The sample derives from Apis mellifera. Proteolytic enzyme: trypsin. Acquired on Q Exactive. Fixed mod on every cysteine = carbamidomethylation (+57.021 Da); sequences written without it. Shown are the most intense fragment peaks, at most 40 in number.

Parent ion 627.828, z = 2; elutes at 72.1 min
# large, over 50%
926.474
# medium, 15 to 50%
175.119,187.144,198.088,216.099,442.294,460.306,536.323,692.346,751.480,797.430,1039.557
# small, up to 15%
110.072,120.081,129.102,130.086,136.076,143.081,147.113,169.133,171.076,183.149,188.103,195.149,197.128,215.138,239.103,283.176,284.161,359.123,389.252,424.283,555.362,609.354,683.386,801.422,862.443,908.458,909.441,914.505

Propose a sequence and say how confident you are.
NTIENFFTIR
Est. probability: 99%
Next best: n/a

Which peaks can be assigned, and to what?
926.474 (y7), 797.430 (y6), 1039.557 (y8), 187.144 (int TI-CO), 175.119 (y1), 198.088 (b2-H2O), 216.099 (b2), 536.323 (y4), 188.103 (a2), 683.386 (y5), 120.081 (imm. F), 909.441 (y7-NH3), 197.128 (int TI-H2O), 389.252 (y3), 215.138 (int TI), 908.458 (y7-H2O)

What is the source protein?
Uncharacterized protein LOC413056 (LOC413056, A0A7M7MY60), residues 149 to 158.

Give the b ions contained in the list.
b2.

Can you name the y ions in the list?
y1, y3, y4, y5, y6, y7 and y8.